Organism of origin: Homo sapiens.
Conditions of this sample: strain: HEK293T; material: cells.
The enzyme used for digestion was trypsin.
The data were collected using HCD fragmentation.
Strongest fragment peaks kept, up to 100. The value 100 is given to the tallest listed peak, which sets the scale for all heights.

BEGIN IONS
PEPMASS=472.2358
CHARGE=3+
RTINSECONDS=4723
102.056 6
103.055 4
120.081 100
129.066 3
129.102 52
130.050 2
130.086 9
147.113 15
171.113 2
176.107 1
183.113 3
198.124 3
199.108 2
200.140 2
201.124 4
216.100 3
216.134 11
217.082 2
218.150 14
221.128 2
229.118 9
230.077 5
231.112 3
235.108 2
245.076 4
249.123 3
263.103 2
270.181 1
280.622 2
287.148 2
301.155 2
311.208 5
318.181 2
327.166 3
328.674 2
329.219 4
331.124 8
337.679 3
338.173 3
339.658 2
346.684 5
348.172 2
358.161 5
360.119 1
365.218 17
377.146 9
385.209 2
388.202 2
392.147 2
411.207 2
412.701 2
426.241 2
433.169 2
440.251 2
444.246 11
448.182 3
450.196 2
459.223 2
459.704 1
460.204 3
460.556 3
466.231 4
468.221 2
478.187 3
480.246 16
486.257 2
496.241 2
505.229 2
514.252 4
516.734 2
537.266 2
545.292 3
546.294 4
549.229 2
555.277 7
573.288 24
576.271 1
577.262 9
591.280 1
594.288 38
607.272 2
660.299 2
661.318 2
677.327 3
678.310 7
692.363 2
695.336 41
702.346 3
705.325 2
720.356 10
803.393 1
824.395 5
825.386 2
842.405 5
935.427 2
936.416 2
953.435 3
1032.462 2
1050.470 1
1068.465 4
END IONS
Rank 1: SKLDEFTNDFAK
Chance of being right: 99%
Runners-up: -
Elemental formula: C63H95N15O22 | Precursor error: +5.6 ppm | Bond coverage: 10 of 11 | Taxon: Homo sapiens | Residues whose order the peaks leave open: S1-K2
Identified fragments: immonium E 102.056 | immonium F 120.081 | y1-H2O 129.102 | y1-NH3 130.086 | y1 147.113 | y3 2+ 183.113 | b2-H2O 198.124 | b2-NH3 199.108 | y2-H2O 200.140 | y2-NH3 201.124 | int(TN) 216.100 | b2 216.134 | int(DE-CO) 217.082 | y2 218.150 | int(FT-CO) 221.128 | int(LD) 229.118 | int(ND) 230.077 | int(FT-H2O) 231.112 | int(DF-CO) 235.108 | int(DE) 245.076 | int(FT) 249.123 | int(DF) 263.103 | b5 2+ 287.148 | b3-H2O 311.208 | b3 329.219 | int(TND) 331.124 | y6-NH3 2+ 339.658 | y6 2+ 348.172 | int(LDE) 358.161 | y3 365.218 | int(NDF) 377.146 | int(DEF) 392.147 | b7 2+ 411.207 | y7-H2O 2+ 412.701 | b4 444.246 | int(NDFA) 448.182 | b8-H2O 2+ 459.223 | p-H2O 3+ 466.231 | y4 480.246 | int(KLDE) 486.257 | int(LDEF) 505.229 | b9-H2O 2+ 516.734 | a5 545.292 | b5-H2O 555.277 | b5 573.288 | y5-NH3 577.262 | y10-H2O 2+ 591.280 | y5 594.288 | y6-H2O 677.327 | y6-NH3 678.310 | a6 692.363 | y6 695.336 | b6-H2O 702.346 | b6 720.356 | b7-H2O 803.393 | y7-H2O 824.395 | y7-NH3 825.386 | y7 842.405 | y8-H2O 953.435 | b9-H2O 1032.462 | b9 1050.470 | y9-H2O 1068.465